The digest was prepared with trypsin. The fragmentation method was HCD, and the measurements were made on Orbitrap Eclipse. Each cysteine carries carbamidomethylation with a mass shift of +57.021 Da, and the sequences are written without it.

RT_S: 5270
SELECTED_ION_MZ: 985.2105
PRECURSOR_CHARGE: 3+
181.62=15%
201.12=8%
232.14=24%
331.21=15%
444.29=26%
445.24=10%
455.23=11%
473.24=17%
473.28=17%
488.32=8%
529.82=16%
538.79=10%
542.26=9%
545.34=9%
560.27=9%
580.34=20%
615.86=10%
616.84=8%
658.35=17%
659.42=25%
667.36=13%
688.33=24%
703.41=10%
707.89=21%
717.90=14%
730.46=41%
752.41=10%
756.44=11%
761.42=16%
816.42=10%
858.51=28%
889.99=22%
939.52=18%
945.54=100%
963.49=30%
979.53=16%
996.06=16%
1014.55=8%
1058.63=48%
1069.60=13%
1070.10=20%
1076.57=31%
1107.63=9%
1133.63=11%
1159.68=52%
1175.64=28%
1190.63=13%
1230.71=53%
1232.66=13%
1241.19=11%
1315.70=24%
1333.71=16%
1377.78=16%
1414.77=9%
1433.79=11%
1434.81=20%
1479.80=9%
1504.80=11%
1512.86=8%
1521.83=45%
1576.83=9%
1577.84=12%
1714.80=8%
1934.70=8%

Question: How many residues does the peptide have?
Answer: 29 amino acid residues.

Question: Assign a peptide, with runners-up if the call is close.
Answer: {"[Gln->pyro-Glu]-QLTFSGAKFLVGTVSGFATLSQASKLVGR": 0.99}

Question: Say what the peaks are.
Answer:
- 201.12: TV internal
- 232.14: y2
- 331.21: y3
- 444.29: y4
- 445.24: a4
- 455.23: b4-H2O
- 473.24: b4
- 473.28: y9^2+
- 488.32: KFLV internal
- 529.82: y10^2+
- 538.79: b10^2+
- 542.26: b5-H2O
- 560.27: b5
- 580.34: y11^2+
- 615.86: y12^2+
- 616.84: b12^2+
- 658.35: b13-H2O^2+
- 659.42: y6
- 667.36: b13^2+
- 688.33: b7
- 707.89: b14-H2O^2+
- 717.90: y14^2+
- 730.46: y7
- 752.41: y15-H2O^2+
- 761.42: y15^2+
- 816.42: b8
- 858.51: y8
- 889.99: y18^2+
- 939.52: y19^2+
- 945.54: y9
- 963.49: b9
- 979.53: precursor-NH3^3+
- 996.06: y20^2+
- 1058.63: y10
- 1069.60: y21^2+
- 1070.10: y21^2+ 13C
- 1076.57: b10
- 1159.68: y11
- 1175.64: b11
- 1230.71: y12
- 1232.66: b12
- 1241.19: y25^2+
- 1315.70: b13-H2O
- 1333.71: b13
- 1377.78: y13
- 1414.77: b14-H2O
- 1434.81: y14
- 1504.80: y15-NH3
- 1521.83: y15
- 1576.83: b16
- 1577.84: b16 13C